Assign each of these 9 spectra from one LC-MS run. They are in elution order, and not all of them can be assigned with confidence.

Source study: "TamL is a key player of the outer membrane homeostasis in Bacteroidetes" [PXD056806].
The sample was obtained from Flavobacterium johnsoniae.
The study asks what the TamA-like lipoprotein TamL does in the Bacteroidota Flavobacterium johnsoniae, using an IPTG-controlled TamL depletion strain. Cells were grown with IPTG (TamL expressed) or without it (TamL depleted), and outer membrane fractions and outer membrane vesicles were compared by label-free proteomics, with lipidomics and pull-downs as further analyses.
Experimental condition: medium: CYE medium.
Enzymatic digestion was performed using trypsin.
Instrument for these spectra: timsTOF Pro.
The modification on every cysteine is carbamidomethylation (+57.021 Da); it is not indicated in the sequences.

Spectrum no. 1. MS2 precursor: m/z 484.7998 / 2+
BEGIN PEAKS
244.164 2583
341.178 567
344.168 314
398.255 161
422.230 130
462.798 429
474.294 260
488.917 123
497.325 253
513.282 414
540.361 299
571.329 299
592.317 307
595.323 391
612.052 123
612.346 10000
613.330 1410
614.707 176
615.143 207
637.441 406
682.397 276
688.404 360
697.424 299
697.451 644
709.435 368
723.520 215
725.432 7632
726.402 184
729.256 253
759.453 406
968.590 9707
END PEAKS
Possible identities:
1. NREILVPK | 55%
2. NREIVLPK | 25%
These differ by one swap of neighbours.
Explained peaks under the best match: 244.164 = y2+, 513.282 = b4+, 725.432 = b6+, 968.590 = parent+

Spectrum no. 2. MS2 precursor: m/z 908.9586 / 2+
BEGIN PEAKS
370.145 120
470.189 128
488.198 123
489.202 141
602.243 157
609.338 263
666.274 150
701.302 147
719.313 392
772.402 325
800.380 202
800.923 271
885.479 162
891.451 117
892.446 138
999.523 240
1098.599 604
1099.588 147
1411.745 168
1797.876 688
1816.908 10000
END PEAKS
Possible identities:
1. SESTTNVVNIYGNYKK | 90%
Explained peaks: 488.198 = b5-H2O+, 602.243 = b6-H2O+, 609.338 = y5+, 772.402 = y6+, 800.380 = b8-H2O+, 800.923 = y14++, 885.479 = y7+, 999.523 = y8+, 1098.599 = y9+, 1816.908 = parent+

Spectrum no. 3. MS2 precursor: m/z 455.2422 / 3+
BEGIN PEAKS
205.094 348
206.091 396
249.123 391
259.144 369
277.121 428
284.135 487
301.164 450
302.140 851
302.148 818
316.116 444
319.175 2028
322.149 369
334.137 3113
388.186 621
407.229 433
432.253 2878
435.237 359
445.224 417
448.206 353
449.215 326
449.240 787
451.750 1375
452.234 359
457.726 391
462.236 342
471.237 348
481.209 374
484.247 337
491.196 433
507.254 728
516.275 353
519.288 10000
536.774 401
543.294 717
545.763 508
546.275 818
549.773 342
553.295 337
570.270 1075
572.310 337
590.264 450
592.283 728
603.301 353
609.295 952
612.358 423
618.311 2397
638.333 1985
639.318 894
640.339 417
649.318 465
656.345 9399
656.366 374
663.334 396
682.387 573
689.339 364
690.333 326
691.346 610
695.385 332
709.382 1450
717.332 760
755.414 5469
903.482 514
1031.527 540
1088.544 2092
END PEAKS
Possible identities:
1. KFGEFVHSLSGR | 99%
Explained peaks: 259.144 = b2-NH3+, 301.164 = y3-H2O+, 302.148 = y3-NH3+, 319.175 = y3+, 334.137 = int FGE, 432.253 = y4+, 449.240 = parent-H2O+++, 451.750 = y8++, 457.726 = b8-H2O++, 462.236 = b4+, 471.237 = int FVHS, 481.209 = int FGEF, 507.254 = y9-H2O++, 516.275 = y9++, 519.288 = y5+, 592.283 = b5-NH3+, 609.295 = b5+, 618.311 = y11++, 638.333 = y6-H2O+, 639.318 = y6-NH3+, 656.345 = y6+, 691.346 = b6-NH3+, 755.414 = y7+, 1031.527 = y9+, 1088.544 = y10+

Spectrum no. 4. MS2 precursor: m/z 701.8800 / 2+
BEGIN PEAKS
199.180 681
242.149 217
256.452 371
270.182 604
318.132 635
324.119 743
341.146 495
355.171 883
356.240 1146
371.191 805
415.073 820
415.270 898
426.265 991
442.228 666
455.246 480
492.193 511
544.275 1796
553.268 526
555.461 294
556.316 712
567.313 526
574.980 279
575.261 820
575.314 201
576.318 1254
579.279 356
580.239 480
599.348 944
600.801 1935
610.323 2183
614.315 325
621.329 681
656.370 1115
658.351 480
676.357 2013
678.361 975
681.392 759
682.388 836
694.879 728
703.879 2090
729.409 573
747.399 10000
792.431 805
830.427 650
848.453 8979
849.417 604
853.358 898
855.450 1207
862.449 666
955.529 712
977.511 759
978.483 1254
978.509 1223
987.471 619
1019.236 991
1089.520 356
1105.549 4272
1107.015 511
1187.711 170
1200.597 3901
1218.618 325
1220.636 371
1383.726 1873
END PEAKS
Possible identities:
1. ALLQETATTDAIR | 99%
Explained peaks: 242.149 = int LQ, 318.132 = int TTD, 371.191 = int LQE, 426.265 = b4+, 544.275 = y10-H2O++, 553.268 = y10++, 575.314 = y5+, 656.370 = b6+, 658.351 = y6-H2O+, 676.357 = y6+, 747.399 = y7+, 830.427 = y8-H2O+, 848.453 = y8+, 1105.549 = y10+, 1218.618 = y11+

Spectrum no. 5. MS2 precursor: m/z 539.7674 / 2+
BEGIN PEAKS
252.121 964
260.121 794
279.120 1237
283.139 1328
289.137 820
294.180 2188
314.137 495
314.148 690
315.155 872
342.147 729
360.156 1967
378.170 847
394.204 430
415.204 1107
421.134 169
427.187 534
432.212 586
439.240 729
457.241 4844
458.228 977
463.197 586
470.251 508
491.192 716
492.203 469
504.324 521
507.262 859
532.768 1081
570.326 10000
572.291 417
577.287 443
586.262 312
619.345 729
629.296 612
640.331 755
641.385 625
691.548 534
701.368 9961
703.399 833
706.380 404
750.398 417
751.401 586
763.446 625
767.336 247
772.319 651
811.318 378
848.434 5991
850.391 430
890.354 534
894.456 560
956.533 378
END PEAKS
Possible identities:
1. ETFMIYFK | 99%
Explained peaks: 294.180 = y2+, 360.156 = b3-H2O+, 457.241 = y3+, 491.192 = b4-H2O+, 570.326 = y4+, 701.368 = y5+, 767.336 = b6-H2O+, 848.434 = y6+

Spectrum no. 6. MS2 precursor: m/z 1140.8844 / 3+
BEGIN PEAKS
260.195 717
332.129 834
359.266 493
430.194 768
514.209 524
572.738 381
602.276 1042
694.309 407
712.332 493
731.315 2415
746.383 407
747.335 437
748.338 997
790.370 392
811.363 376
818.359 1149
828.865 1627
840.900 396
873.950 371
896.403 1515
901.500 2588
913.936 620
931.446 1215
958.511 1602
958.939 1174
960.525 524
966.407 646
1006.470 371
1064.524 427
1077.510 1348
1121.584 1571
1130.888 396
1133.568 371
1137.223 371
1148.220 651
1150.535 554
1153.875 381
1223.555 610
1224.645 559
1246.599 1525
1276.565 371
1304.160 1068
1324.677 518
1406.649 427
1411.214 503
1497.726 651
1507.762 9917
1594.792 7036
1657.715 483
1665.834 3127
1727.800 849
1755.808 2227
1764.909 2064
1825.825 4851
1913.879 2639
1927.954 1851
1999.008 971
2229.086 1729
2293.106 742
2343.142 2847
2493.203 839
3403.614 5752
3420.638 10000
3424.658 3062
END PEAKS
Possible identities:
1. TNDVTAESLFNTEAYVASPSTTYGGNEELVLK | 99%
Explained peaks: 260.195 = y2+, 359.266 = y3+, 430.194 = b4+, 514.209 = b5-NH3+, 602.276 = b6+, 731.315 = b7+, 818.359 = b8+, 873.950 = y17-H2O++, 901.500 = y8+, 931.446 = b9+, 958.511 = y9+, 1064.524 = y20++, 1121.584 = y10+, 1276.565 = b12-NH3+, 1507.762 = y14+, 1594.792 = y15+, 1665.834 = y16+, 1755.808 = b16+, 1764.909 = y17+, 1913.879 = b18+, 1927.954 = y18+, 1999.008 = y19+, 2229.086 = y21+, 2343.142 = y22+, 3420.638 = parent+

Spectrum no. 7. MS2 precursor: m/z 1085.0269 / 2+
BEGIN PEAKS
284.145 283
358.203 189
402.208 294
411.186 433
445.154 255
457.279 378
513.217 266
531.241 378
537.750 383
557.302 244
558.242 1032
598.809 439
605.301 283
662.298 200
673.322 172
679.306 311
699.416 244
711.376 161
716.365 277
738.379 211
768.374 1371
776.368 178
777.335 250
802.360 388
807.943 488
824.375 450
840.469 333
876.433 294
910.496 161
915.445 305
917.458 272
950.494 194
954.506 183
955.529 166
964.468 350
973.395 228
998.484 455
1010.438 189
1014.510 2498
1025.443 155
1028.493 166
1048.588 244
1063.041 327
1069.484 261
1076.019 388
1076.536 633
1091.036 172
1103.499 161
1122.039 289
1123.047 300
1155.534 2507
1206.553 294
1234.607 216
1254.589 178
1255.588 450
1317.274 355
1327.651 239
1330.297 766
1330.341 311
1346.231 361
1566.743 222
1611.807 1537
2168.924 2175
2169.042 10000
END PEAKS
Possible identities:
1. IEGEEPIFVPSFYGNLDDK | 90%
Explained peaks: 411.186 = b4-H2O+, 445.154 = int EGEE, 457.279 = int PIFV, 558.242 = b5+, 768.374 = b7+, 824.375 = y7+, 915.445 = b8+, 1014.510 = b9+, 1028.493 = y18++, 1076.019 = parent-H2O++, 1155.534 = y10+, 1254.589 = y11+, 1327.651 = b12-H2O+, 1611.807 = y14+, 2169.042 = parent+

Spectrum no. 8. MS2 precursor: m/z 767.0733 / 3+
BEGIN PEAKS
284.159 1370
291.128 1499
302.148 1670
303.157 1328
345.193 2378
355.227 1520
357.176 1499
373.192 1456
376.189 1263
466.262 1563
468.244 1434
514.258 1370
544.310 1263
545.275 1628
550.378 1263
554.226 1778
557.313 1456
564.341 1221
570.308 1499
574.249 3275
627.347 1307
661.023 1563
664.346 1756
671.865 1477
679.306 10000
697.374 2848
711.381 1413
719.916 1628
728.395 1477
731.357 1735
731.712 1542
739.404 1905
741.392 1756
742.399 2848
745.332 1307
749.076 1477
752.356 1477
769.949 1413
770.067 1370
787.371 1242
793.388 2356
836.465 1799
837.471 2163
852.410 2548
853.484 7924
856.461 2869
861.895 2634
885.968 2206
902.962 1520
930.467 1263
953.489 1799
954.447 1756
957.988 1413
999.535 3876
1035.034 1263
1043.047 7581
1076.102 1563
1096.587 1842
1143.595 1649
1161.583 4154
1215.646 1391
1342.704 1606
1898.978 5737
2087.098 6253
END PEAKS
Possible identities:
1. TLSVQSEVLQAYQDFITTKK | 90%
Explained peaks: 284.159 = b3-H2O+, 671.865 = y11++, 728.395 = y12++, 885.968 = y15++, 999.535 = y17++, 1043.047 = y18++, 1143.595 = y9+, 1342.704 = y11+, 1898.978 = y16+

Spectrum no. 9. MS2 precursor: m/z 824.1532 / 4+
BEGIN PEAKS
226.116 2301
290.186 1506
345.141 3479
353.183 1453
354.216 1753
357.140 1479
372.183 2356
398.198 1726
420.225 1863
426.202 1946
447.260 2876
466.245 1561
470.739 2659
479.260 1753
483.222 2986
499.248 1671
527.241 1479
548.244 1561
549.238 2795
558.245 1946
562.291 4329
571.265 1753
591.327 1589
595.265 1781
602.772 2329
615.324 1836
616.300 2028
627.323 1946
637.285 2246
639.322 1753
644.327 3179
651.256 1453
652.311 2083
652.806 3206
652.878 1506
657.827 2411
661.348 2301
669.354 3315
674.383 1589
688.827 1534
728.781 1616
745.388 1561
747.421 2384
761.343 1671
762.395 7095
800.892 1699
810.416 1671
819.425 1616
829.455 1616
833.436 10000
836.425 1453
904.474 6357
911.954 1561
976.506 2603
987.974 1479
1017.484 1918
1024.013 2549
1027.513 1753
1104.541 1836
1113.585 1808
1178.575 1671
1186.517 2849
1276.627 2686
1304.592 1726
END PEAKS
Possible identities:
1. ADAAATETVDSTAVAVDSAATVVDSAAATVDSAAAK | 60%
Explained peaks: 345.141 = int DSAA, 447.260 = y5+, 479.260 = y11-H2O++, 483.222 = b6-H2O+, 562.291 = y6+, 644.327 = y7-NH3+, 661.348 = y7+, 762.395 = y8+, 833.436 = y9+, 904.474 = y10+, 1186.517 = b13-H2O+, 1276.627 = y14+